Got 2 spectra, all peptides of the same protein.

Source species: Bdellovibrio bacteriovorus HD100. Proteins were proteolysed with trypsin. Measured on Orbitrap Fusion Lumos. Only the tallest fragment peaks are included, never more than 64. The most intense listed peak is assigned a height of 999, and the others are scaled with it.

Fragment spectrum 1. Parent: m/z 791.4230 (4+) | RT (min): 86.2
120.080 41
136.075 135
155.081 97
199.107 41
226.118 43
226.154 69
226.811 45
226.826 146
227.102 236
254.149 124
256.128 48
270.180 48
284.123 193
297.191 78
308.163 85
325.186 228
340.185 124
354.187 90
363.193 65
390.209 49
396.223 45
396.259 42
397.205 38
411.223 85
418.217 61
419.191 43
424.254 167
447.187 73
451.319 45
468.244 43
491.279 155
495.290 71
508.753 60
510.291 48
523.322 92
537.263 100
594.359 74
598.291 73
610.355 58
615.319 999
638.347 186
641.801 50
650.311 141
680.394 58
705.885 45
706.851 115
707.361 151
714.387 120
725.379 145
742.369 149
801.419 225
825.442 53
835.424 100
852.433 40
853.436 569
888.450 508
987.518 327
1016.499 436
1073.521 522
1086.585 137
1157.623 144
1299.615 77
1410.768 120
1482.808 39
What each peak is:
| m/z | ion |
|---|---|
| 120.08 | imm. F |
| 136.08 | imm. Y |
| 155.08 | internal GP |
| 199.11 | internal PE-CO |
| 226.12 | internal PQ |
| 227.10 | internal PE |
| 254.15 | internal PGV |
| 270.18 | internal AVV |
| 284.12 | internal GPE |
| 308.16 | y6++ |
| 325.19 | internal VPQ |
| 340.19 | internal PEL |
| 390.21 | y4 |
| 397.21 | internal GPEL |
| 411.22 | internal PELA |
| 424.25 | internal PGVAV |
| 447.19 | internal YGPE |
| 491.28 | b2 |
| 510.29 | internal PELAV |
| 523.32 | internal PGVAVV |
| 598.29 | y6-NH3 |
| 610.36 | a3 |
| 615.32 | y6 |
| 638.35 | b3 |
| 705.89 | y15++ |
| 707.36 | b4-H2O |
| 714.39 | y7 |
| 725.38 | b4 |
| 801.42 | y8 |
| 825.44 | a5 |
| 835.42 | b5-H2O |
| 853.44 | b5 |
| 888.45 | y9 |
| 987.52 | y10 |
| 1016.50 | b6 |
| 1073.52 | b7 |
| 1086.59 | y11 |
| 1157.62 | y12 |
| 1299.62 | b9 |
| 1410.77 | y15 |
Hits:
  [TMTpro]-ADFSQYGPELAVVAPGVAVVSSVPQGTGR - 99%

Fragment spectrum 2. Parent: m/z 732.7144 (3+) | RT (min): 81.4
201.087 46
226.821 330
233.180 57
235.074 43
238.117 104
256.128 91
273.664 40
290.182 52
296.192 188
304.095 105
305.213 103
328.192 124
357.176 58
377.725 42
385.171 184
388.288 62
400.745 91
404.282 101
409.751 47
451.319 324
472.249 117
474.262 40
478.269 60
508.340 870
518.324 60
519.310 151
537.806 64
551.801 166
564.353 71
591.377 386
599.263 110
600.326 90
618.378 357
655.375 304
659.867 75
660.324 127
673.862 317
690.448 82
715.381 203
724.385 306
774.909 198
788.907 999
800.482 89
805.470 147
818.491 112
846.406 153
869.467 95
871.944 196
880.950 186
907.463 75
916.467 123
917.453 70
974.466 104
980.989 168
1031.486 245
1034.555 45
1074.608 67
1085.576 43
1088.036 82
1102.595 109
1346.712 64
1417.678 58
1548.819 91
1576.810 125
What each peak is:
| m/z | ion |
|---|---|
| 305.21 | intact tag |
| 404.28 | b1 |
| 472.25 | y4 |
| 519.31 | b2 |
| 618.38 | b3 |
| 660.32 | y6 |
| 800.48 | b5-H2O |
| 818.49 | b5 |
| 846.41 | y7 |
| 917.45 | y8 |
| 974.47 | y9 |
| 1031.49 | y10 |
| 1034.56 | b7-H2O |
Hits:
  [TMTpro]-VDVISM[Oxidation]SLGGAWSTPAER - 99%

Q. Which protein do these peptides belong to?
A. Serine protease, subtilase family (Bd2269, Q6MKV8).

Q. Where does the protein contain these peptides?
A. VDVISMSLGGAWSTPAER (252-269), ADFSQYGPELAVVAPGVAVVSSVPQGTGR (316-344).

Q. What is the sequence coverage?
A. Together they cover 47 out of 549 residues (9%).